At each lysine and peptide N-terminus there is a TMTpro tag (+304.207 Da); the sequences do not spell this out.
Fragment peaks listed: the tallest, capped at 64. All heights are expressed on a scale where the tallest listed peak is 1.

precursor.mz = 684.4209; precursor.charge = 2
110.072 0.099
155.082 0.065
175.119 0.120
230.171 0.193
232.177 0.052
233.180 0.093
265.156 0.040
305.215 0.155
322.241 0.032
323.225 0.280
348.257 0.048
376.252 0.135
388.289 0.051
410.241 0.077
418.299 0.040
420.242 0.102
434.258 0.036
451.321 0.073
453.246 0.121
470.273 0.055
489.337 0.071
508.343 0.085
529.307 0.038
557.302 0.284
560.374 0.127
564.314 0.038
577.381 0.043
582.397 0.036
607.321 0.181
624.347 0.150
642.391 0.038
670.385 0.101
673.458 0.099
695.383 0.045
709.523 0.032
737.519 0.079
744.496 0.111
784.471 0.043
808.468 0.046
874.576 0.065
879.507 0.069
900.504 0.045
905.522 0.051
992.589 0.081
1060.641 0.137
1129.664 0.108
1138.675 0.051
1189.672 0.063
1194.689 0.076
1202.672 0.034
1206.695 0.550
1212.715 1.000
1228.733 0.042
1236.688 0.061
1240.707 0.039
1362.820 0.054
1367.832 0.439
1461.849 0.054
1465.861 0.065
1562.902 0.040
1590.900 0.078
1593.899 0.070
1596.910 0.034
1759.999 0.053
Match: ALALAPGPPTR (99%)
Elemental formula: C56[13C]7H107N15[15N]2O16; Theoretical neutral mass: 1366.8257 Da; Precursor error: +1.1 ppm; Bond coverage: 7 of 10; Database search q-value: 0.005; Order not shown by the fragments: P6-G7, P8-T10
Marked peaks:
m/z 175.119: y1
m/z 470.273: y4
m/z 624.347: y6
m/z 695.383: y7
m/z 808.468: y8
m/z 879.507: y9
m/z 992.589: y10
m/z 376.252: b1
m/z 489.337: b2
m/z 560.374: b3
m/z 673.458: b4
m/z 744.496: b5
m/z 453.246: y4-NH3
m/z 607.321: y6-NH3
m/z 348.257: a1
m/z 1367.832: parent
m/z 305.215: intact tag

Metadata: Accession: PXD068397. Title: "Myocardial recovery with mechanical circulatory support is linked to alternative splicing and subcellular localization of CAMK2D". This sample is of Homo sapiens origin. Peptides were produced with trypsin as the protease. Instrument used: Q Exactive HF-X. The software merged each recognised isotope cluster into one peak at charge 1.